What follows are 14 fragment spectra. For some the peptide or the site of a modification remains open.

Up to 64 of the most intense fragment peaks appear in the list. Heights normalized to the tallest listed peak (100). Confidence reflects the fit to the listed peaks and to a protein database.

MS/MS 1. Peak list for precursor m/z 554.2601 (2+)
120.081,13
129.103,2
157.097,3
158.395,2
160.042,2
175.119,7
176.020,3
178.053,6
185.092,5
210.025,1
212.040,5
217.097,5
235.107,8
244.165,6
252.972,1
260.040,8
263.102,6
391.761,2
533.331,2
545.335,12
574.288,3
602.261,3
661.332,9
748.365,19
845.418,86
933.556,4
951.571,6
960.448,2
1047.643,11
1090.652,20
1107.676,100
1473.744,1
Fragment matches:
- 120.081: imm(F)
- 129.103: y1-H2O
- 157.097: int(PS-CO)
- 185.092: int(PS)
- 235.107: a2
- 244.165: y2
- 263.102: b2
- 602.261: int(PSSGC(+57.02)L)
- 661.332: y6
- 748.365: y7
- 845.418: y8
- 960.448: y9
Suggested sequence: FDPSSGC(+57.02)LPK [confident, 99%]
Modifications: carbamidomethylation on C7
Formula: C48H74N12O16S
Backbone bonds with an ion: 5 of 9
Order taken from the database: S5-L8, P9-K10

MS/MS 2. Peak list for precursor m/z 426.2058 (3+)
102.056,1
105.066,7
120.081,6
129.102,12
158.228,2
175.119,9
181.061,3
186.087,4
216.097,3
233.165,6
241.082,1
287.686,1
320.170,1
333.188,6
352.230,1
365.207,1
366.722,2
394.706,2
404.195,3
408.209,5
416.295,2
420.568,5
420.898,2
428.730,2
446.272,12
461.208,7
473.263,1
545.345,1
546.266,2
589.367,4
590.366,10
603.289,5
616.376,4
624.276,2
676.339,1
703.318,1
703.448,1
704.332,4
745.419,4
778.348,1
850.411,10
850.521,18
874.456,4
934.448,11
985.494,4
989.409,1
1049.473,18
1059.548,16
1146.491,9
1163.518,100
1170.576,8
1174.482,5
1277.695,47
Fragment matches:
- 175.119: y1
- 461.208: y4
- 624.276: y5
- 703.318: y6-H2O
- 778.348: y7
- 934.448: y8
- 1049.473: y9
- 1146.491: y10-NH3
- 1163.518: y10
Suggested sequence: INDRGPYGNDR [confident, 99%]
Modifications: none
Formula: C52H81N19O19
Backbone bonds with an ion: 7 of 10
Order taken from the database: G5-P6, G8-D10

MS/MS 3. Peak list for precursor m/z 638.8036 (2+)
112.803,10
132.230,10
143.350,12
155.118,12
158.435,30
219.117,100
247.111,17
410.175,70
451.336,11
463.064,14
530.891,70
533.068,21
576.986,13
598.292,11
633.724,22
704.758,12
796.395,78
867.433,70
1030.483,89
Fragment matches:
- 219.117: a2
- 247.111: b2
- 410.175: b3
- 598.292: y5
- 796.395: y7
- 867.433: y8
- 1030.483: y9
Suggested sequence: M(+15.99)VYAPTQEHGK [fairly confident, 90%]
Modifications: oxidation on M1
Formula: C55H85N15O18S
Backbone bonds with an ion: 4 of 10
Order taken from the database: M1-V2, P5-T6, Q7-K11

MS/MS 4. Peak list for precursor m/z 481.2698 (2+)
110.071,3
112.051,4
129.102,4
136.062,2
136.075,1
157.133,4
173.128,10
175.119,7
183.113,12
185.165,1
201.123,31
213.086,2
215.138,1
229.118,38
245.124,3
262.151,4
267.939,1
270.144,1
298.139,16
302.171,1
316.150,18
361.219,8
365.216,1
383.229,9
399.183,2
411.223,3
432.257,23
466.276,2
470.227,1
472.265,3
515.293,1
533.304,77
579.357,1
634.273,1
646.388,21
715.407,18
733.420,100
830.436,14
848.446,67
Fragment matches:
- 175.119: y1
- 201.123: a2
- 215.138: int(LT)
- 229.118: b2
- 245.124: y2-NH3
- 262.151: y2
- 298.139: b3-H2O
- 302.171: int(SLT)
- 316.150: b3
- 361.219: y3
- 411.223: b4-H2O
- 432.257: y4
- 472.265: p-H2O++
- 515.293: y5-H2O
- 533.304: y5
- 646.388: y6
- 715.407: y7-H2O
- 733.420: y7
- 830.436: y8-H2O
- 848.446: y8
Suggested sequence: IDSLTAVSR [confident, 99%]
Modifications: none
Formula: C40H72N12O15
Backbone bonds with an ion: 8 of 8
Order taken from the database: none

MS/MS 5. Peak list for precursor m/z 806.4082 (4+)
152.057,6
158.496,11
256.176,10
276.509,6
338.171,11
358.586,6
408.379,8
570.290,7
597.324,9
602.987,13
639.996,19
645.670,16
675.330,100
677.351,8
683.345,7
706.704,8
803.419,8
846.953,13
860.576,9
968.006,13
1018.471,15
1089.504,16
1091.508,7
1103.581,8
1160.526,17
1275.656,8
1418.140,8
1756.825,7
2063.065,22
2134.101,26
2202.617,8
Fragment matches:
- 256.176: b2
- 338.171: y6++
- 570.290: int(PEQSK)
- 602.987: b17+++
- 645.670: b18+++
- 675.330: y6
- 846.953: b16++
- 968.006: b18++
- 1018.471: y10
- 1089.504: y11
- 2063.065: b19
- 2134.101: b20
Suggested sequence: VRPGVQVKAQEVTADNNQQAASGAQPEQSKS [fairly confident, 90%]
Modifications: none
Formula: C132H220N44O50
Backbone bonds with an ion: 8 of 30
Order taken from the database: V1-R2, P3-N16, S22-Q25, P26-S31

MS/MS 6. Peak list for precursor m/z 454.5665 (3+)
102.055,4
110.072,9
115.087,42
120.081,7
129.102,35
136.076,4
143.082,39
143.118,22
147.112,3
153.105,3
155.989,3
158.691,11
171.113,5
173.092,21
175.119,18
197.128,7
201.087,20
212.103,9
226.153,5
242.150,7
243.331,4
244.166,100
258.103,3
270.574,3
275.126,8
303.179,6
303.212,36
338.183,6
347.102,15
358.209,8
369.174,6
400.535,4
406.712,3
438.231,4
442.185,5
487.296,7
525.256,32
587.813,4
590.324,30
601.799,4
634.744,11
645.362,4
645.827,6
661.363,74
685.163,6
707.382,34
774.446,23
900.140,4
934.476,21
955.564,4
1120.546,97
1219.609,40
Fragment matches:
- 115.087: a2
- 143.082: b2
- 143.118: int(AV-CO)
- 171.113: int(AV)
- 173.092: int(AT)
- 175.119: y1
- 242.150: b3
- 303.212: y2
- 347.102: int(ADC(+57.02))
- 525.256: y9++
- 590.324: y5
- 601.799: y11-NH3++
- 645.827: y12++
- 661.363: y6
- 774.446: y7
- 934.476: y8
- 1120.546: y10
- 1219.609: y11
Suggested sequence: AAVADC(+57.02)LAATDKR [confident, 99%]
Modifications: carbamidomethylation on C6
Formula: C55H96N18O20S
Backbone bonds with an ion: 10 of 12
Order taken from the database: A9-D11

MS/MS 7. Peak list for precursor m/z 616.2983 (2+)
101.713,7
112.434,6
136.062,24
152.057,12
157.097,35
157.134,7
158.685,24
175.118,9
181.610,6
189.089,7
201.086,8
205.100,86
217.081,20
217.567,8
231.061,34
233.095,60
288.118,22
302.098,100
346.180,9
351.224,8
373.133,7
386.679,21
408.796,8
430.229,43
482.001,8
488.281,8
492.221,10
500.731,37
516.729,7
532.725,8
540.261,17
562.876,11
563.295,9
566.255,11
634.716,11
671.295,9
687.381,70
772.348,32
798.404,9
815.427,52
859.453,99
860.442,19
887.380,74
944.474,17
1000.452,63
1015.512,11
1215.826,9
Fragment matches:
- 175.118: y1
- 189.089: a2
- 217.081: b2
- 288.118: b3
- 488.281: y4
- 687.381: y6
- 798.404: y7-NH3
- 815.427: y7
- 944.474: y8
- 1015.512: y9
Suggested sequence: TDAEQAQELAR [confident, 99%]
Modifications: none
Formula: C49H82N16O21
Backbone bonds with an ion: 6 of 10
Order taken from the database: T1-D2, A6-Q7, E8-A10

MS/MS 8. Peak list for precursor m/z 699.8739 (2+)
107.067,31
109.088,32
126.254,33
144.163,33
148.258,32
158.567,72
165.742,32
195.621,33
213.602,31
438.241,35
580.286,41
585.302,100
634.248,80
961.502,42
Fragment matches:
- 438.241: b4
- 585.302: y11++
- 961.502: y9
Suggested sequence: TKHAVTEASPMVK [tentative, 60%]

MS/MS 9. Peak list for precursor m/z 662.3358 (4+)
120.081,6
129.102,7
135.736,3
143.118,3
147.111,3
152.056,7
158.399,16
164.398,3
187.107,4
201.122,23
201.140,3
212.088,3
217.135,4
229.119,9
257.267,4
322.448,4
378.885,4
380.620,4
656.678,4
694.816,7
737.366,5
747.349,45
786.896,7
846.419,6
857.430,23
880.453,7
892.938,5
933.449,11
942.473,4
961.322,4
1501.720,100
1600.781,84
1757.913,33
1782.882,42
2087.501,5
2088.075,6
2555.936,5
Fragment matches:
- 129.102: y1-H2O
- 147.111: y1
- 187.107: int(SV)
- 201.122: y2-NH3
- 229.119: int(VE)
- 694.816: b13++
- 747.349: y7
- 846.419: y8
- 857.430: b16++
- 933.449: y9
- 1501.720: b14
- 1600.781: b15
- 1782.882: b17-H2O
Suggested sequence: ASEASRDRVEDATLVLSVGDEVEAK [fairly confident, 90%]
Modifications: none
Formula: C109H184N32O44
Backbone bonds with an ion: 7 of 24
Order taken from the database: A1-T13, G19-A24

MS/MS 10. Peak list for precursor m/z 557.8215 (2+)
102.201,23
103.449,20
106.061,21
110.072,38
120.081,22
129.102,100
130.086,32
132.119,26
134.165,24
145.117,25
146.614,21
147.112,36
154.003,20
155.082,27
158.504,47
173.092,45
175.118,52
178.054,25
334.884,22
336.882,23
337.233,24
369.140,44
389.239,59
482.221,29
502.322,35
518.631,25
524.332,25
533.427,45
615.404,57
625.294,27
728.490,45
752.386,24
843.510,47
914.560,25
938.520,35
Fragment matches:
- 129.102: y1-H2O
- 130.086: y1-NH3
- 147.112: y1
- 173.092: a2
- 369.140: b4-H2O
- 389.239: y3
- 482.221: b5-H2O
- 502.322: y4
- 615.404: y5
- 728.490: y6
- 843.510: y7
- 914.560: y8
Suggested sequence: EAADIILLEK [confident, 99%]
Modifications: none
Formula: C50H87N11O17
Backbone bonds with an ion: 7 of 9
Order taken from the database: E1-A2, L8-E9

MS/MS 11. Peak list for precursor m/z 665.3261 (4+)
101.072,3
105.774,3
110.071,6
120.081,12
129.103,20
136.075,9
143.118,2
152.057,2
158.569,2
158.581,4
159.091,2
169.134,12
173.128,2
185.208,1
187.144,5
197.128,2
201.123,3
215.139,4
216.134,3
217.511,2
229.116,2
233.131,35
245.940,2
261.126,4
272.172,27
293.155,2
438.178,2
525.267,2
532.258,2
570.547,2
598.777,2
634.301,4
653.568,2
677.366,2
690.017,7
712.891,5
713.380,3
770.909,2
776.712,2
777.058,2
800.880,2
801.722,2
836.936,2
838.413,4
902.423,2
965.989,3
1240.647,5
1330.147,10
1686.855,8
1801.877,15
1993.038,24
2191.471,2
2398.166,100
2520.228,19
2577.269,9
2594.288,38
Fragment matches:
- 110.071: imm(H)
- 120.081: imm(F)
- 197.128: b2-CH4SO
- 233.131: a2
- 261.126: b2
- 272.172: y2
- 532.258: y4
- 677.366: y11++
- 712.891: y12++
- 1240.647: y10
- 1686.855: y14
- 1801.877: y15
- 2398.166: y20
Suggested sequence: M(+15.99)IAEMHKDFDALNILRPDMEPR [fairly confident, 90%]
Modifications: oxidation on M1
Formula: C114H184N32O35S3
Backbone bonds with an ion: 8 of 21
Order taken from the database: M1-I2, A3-K7, F9-D10, N13-D18, M19-E20, P21-R22

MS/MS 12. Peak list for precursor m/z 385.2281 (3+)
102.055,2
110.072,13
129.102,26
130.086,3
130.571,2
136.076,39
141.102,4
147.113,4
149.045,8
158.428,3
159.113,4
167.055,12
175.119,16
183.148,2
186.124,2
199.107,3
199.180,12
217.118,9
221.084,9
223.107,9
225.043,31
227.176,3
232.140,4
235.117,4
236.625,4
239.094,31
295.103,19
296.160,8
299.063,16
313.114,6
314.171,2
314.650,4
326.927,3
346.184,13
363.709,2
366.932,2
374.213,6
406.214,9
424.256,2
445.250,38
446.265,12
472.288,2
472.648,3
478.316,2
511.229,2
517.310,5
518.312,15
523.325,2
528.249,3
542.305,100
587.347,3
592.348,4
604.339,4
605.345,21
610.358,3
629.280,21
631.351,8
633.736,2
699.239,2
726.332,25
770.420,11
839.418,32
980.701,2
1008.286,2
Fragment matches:
- 175.119: y1
- 232.140: y2
- 346.184: y3
- 424.256: b4
- 445.250: y4
- 523.325: b5
- 592.348: b6-H2O
- 610.358: b6
- 631.351: y6
Suggested sequence: KPPTVSVVNGR [fairly confident, 90%]
Modifications: none
Formula: C50H88N16O15
Backbone bonds with an ion: 7 of 10
Order taken from the database: K1-T4

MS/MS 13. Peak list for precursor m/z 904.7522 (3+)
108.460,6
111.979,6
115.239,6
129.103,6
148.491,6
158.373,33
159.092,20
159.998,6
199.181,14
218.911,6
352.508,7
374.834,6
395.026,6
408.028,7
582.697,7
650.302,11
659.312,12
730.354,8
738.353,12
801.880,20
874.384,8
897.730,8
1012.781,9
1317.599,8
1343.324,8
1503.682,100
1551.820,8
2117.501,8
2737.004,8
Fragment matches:
- 159.092: imm(W)
- 650.302: b5
- 659.312: b12++
- 801.880: b15++
- 1503.682: b14
Suggested sequence: TWSM(+15.99)KEVPAPSSADVATMREM(+15.99)AER [doubtful, 30%] / TWSM(+15.99)KEVPAPSSADVATM(+15.99)REMAER [doubtful, 30%]

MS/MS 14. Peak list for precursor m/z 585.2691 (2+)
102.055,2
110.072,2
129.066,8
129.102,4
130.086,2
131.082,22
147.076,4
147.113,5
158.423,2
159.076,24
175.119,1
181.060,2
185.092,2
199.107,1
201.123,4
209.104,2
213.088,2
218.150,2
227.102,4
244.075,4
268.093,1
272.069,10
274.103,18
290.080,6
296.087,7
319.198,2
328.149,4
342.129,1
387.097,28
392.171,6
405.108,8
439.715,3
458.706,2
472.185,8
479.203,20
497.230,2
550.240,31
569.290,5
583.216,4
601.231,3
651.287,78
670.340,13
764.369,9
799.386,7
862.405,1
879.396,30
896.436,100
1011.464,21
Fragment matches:
- 102.055: imm(E)
- 129.102: y1-H2O
- 130.086: y1-NH3
- 131.082: a2
- 147.113: y1
- 159.076: b2
- 185.092: int(DP-CO)
- 199.107: int(PE-CO)
- 201.123: y2-NH3
- 213.088: int(DP)
- 218.150: y2
- 227.102: int(PE)
- 274.103: b3
- 319.198: y3
- 328.149: int(PET)
- 342.129: int(DPE)
- 439.715: y8-H2O++
- 497.230: y9-H2O++
- 569.290: y5
- 670.340: y6
- 799.386: y7
- 896.436: y8
- 1011.464: y9
Suggested sequence: SADPETSYTAK [confident, 99%]
Modifications: none
Formula: C49H76N12O21
Backbone bonds with an ion: 8 of 10
Order taken from the database: S1-A2, S7-Y8

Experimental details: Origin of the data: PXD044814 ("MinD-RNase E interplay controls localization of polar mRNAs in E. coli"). Organism(s): Escherichia coli. Protease for the digest: trypsin. Note that the instrument was Q Exactive Plus. Note that fragments of known charge are reported as if singly charged.